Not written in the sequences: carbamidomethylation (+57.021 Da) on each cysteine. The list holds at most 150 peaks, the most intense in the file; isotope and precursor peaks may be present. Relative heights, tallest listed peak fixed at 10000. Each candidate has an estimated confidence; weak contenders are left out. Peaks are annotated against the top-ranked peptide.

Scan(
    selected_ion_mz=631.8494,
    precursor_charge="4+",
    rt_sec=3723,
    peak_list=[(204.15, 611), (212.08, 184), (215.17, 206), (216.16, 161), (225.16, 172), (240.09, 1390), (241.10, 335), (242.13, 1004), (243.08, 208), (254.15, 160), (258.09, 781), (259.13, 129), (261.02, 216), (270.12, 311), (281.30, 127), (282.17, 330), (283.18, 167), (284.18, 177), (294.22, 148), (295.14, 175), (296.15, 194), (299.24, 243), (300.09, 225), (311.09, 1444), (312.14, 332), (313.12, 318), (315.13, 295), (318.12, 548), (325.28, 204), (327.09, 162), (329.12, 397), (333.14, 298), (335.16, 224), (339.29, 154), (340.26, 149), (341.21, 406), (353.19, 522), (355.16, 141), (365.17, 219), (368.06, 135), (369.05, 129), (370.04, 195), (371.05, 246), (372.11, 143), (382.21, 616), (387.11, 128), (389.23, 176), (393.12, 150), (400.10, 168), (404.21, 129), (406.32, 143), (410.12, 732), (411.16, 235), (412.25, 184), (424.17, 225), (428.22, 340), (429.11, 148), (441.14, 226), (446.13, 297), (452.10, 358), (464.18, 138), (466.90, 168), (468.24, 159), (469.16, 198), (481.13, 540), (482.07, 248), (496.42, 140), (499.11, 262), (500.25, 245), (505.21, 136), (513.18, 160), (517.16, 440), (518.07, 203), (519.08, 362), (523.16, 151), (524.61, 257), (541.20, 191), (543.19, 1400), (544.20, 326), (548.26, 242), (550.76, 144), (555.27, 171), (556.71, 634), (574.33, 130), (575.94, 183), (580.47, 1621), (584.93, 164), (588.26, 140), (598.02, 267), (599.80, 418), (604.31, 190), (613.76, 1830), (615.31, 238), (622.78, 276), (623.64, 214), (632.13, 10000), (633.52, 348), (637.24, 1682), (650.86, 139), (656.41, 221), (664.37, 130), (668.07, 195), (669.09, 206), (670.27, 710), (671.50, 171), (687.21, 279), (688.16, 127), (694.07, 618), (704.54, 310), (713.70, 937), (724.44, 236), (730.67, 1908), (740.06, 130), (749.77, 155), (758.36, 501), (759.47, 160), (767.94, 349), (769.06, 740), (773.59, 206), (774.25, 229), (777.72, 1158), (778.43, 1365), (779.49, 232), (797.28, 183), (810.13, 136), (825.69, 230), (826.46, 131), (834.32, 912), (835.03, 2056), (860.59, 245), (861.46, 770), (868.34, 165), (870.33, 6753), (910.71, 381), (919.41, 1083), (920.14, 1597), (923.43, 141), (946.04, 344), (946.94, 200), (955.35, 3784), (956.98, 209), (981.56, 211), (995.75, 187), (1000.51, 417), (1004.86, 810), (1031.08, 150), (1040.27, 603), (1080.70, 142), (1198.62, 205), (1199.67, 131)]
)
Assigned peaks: {"870.33": "y15^2", "955.35": "y17^2", "613.76": "y16^3", "637.24": "y17^3", "580.47": "y15^3", "543.19": "y5", "778.43": "y13^2", "919.41": "y16^2", "713.70": "y12^2", "834.32": "y14^2", "1004.86": "y18^2", "556.71": "y14^3", "204.15": "y2", "318.12": "b3", "517.16": "b5", "1000.51": "y9", "544.20": "y5+i", "333.14": "y3", "687.21": "b7", "1198.62": "y10", "518.07": "b5+i", "1199.67": "y10+i", "688.16": "b7+i"}
Proposed sequence: GMEQAVAVAIENLK(but)EISKPIEGK [moderate, 75%]; GMEQAVAVAIENLKEISK(but)PIEGK [very weak, 10%]
Same sequence; the site is what is uncertain.
Observed mass: 2523.368 Da

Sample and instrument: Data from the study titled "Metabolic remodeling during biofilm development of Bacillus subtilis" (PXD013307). This one is from Bacillus subtilis subsp. subtilis NCIB 3610 = ATCC 6051 = DSM 10. Sample conditions: strain: NCIB 3610; material: pellicle biofilm cells; time: 28 h. The digest was prepared with trypsin. Fragmentation: HCD. Low-resolution MS/MS; allow 0.5 m/z on fragment masses.